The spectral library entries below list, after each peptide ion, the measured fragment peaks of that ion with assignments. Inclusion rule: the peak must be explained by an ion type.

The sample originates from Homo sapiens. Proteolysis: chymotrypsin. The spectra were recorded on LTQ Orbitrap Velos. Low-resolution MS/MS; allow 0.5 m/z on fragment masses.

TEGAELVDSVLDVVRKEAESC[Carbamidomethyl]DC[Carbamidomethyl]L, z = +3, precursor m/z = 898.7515
583.31 / 20 b6-18
601.29 / 19 b6
815.44 / 33 b8
983.36 / 19 y8
998.37 / 237 y17^2+
1047.84 / 287 y18^2+
1104.39 / 331 y19^2+
1168.89 / 267 y20^2+
1202.13 / 25 b22^2+
1232.88 / 1000 y22^2+
How sure: 90%

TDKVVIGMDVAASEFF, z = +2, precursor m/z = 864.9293
313.25 / 184 y2
444.29 / 152 b4
543.35 / 569 b5
600.40 / 118 y5
656.45 / 1000 b6
657.51 / 256 b6 isotope
671.35 / 210 y6
770.52 / 135 y7
782.60 / 454 b15^2+
844.60 / 542 b8
845.68 / 193 b8 isotope
855.89 / 182 prec-18^2+
885.48 / 198 y8
959.60 / 165 b9
1058.64 / 428 b10
1059.65 / 184 b10 isotope
1073.57 / 871 y10
1074.56 / 401 y10 isotope
1129.70 / 441 b11
1130.69 / 201 b11 isotope
1186.61 / 881 y11
1187.60 / 477 y11 isotope
1200.72 / 496 b12
1201.75 / 292 b12 isotope
1285.82 / 176 y12
1287.73 / 174 b13
1416.80 / 362 b14
1417.79 / 266 b14 isotope
How sure: 99%